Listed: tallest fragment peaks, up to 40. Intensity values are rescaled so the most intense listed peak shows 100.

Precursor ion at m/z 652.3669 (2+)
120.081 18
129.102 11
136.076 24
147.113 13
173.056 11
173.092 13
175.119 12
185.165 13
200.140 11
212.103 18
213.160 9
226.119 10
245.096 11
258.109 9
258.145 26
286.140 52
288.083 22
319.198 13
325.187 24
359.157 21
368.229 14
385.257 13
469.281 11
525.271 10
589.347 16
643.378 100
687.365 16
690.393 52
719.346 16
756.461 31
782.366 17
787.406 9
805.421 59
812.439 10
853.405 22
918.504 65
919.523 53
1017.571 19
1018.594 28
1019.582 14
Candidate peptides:
#1 DGIVYLPNITAK: very high, 99%
Molecular formula: C60H98N14O18
Theoretical neutral mass: 1302.7184 Da
Precursor mass error: +0.7 ppm
Intensity explained: 43%
Cleavages seen: 7 of 11
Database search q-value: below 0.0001
Measured neutral mass: 1302.719 Da
Fragment annotation:
* 147.113 = y1
* 319.198 = y3
* 643.378 = y6
* 756.461 = y7
* 919.523 = y8
* 1018.594 = y9
* 173.056 = b2
* 286.140 = b3
* 129.102 = y1-18
* 200.140 = y2-18
* 258.145 = a3
* 325.187 = LPN internal
* 136.076 = immonium Y

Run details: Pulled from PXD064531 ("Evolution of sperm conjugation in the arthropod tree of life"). Sample details: organism: Cuerna striata; material: spermatostyles (pooled from several males); extract: SDS-PAGE gel slice, in-gel tryptic digest; fraction: gel slice 3. For digestion, trypsin was used. The mass spectrometer was Orbitrap Fusion Lumos.